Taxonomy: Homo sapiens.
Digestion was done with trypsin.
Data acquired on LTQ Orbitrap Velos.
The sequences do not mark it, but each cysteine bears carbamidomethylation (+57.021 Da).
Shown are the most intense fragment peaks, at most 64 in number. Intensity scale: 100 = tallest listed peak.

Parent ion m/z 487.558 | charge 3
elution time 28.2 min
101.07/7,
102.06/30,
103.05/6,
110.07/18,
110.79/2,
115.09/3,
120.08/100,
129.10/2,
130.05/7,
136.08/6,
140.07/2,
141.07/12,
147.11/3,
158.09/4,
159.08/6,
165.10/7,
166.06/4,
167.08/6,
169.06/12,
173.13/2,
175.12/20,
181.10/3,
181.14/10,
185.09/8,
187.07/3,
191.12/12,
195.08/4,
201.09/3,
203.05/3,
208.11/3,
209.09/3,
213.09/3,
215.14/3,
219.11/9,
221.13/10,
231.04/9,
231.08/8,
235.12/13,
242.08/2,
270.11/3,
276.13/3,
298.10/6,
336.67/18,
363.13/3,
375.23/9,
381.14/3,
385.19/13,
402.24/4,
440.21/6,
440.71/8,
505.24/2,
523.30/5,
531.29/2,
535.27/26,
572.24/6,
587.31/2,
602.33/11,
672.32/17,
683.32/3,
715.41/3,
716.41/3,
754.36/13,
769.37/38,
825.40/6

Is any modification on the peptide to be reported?
No reportable modification.

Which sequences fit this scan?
{"EGETFQPHCSIR": 0.99}

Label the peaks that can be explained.
y1 (175.12) | y3 (375.23) | y4 (535.27) | y5 (672.32) | y5²⁺ (336.67) | y6 (769.37) | y6²⁺ (385.19) | b2 (187.07) | y1-NH3 (158.09) | y7-H2O²⁺ (440.21) | y7-NH3²⁺ (440.71) | b2-H2O (169.06) | b3-H2O (298.10) | a1 (102.06) | a2 (159.08) | int PH (235.12) | int FQ (276.13) | imm. Q (101.07) | imm. H (110.07) | imm. F (120.08)

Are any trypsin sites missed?
No missed sites.

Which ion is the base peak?
The ion observed at m/z 120.08 is imm. F. It represents the immonium ion of phenylalanine.

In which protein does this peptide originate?
CCN family member 5 (CCN5, O76076), residues 109 to 120.